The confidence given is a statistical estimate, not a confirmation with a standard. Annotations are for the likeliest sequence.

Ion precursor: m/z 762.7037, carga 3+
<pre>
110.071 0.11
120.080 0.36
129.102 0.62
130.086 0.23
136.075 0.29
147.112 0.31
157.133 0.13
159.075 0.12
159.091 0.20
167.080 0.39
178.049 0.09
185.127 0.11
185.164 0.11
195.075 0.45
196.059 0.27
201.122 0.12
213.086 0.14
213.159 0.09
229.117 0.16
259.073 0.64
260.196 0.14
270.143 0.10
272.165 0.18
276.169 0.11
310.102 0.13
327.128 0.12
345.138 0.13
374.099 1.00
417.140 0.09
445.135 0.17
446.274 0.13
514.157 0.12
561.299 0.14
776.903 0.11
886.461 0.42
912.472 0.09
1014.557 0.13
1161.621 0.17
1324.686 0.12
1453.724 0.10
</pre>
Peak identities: 147.11 y1; 260.20 y2; 446.27 y3; 561.30 y4; 886.46 y7; 1014.56 y8; 1161.62 y9; 1324.69 y10; 1453.72 y11; 776.90 y12²⁺; 912.47 y15²⁺; 129.10 y1-H2O; 130.09 y1-NH3; 213.09 b2-CH4SO; 259.07 b2-H2O; 374.10 b3-H2O; 445.14 b4-H2O; 157.13 internal AI-CO; 159.08 internal AS; 185.13 internal AI; 185.16 internal IV-CO; 201.12 internal VE-CO; 213.16 internal IV; 229.12 internal VE; 276.17 internal FK; 345.14 internal DASA; 417.14 internal DDW; 120.08 imm(F); 136.08 imm(Y); 159.09 imm(W)
ID: EM[+15.9949]DASAIVEYFKPLDDWLK
Reliability: 0.99
Formula: C105H156N22O33S | Calculated mass: 2285.0926 Da | Precursor mass error: -1.4 ppm | Intensity explained: 77% | Bond coverage: 11 of 18 | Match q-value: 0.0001 | Source protein: Angiotensin-converting enzyme (TRIADDRAFT_37492, B3RUA8) | Residues: 1058-1076 | Neutral mass: 2285.089 Da

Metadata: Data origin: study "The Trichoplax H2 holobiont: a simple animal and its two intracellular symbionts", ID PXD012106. Sample: Trichoplax sp. H2. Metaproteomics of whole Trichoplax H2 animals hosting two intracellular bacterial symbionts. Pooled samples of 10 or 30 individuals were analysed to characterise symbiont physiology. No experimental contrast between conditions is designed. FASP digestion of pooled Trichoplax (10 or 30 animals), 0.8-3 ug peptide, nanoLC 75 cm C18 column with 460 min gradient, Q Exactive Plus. Sample details: material: whole animals. The protease used was trypsin. The spectra were recorded with HCD fragmentation.